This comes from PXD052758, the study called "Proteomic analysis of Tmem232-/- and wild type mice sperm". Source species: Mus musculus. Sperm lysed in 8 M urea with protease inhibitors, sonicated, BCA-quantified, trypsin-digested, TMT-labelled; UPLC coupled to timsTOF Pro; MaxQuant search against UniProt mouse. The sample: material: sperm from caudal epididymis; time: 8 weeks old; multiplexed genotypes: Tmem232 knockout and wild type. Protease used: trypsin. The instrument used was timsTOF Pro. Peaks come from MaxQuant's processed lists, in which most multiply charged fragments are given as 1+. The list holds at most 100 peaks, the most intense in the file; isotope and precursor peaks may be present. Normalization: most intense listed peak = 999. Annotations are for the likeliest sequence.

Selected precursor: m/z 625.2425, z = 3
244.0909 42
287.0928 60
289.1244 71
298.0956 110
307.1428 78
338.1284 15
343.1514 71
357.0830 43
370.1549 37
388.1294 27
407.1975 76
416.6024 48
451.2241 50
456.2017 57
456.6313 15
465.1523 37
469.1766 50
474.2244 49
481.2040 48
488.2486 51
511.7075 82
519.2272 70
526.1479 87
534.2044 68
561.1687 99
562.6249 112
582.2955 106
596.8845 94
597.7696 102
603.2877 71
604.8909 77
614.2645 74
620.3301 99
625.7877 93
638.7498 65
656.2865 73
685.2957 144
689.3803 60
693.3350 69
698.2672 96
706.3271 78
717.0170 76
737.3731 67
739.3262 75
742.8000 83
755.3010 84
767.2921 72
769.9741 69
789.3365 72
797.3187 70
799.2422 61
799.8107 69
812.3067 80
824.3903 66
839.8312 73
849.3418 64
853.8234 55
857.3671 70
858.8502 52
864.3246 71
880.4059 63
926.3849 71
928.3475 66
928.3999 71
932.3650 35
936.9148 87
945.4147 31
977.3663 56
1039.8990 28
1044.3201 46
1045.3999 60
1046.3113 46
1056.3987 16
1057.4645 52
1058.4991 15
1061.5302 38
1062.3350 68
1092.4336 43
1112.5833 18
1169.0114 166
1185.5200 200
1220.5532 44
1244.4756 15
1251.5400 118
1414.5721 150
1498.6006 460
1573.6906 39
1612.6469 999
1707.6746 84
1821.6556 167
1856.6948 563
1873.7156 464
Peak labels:
1612.6469 y13
1873.7156 precursor
1498.6006 y12
685.2957 y5
1251.5400 y10
307.1428 y2
407.1975 y6++
343.1514 y5++
456.2017 y7-NH3++
1057.4645 y8
1044.3201 b9-NH3
Call: C[Carbamidomethyl]TNSC[Carbamidomethyl]GHEDKYTNC[Carbamidomethyl]K
Confidence: secure
Mods: carbamidomethylation on C1, carbamidomethylation on C5 and carbamidomethylation on C14; Precursor error: -7.1 ppm; Explained intensity: 30%; Specificity: one end was not made by the enzyme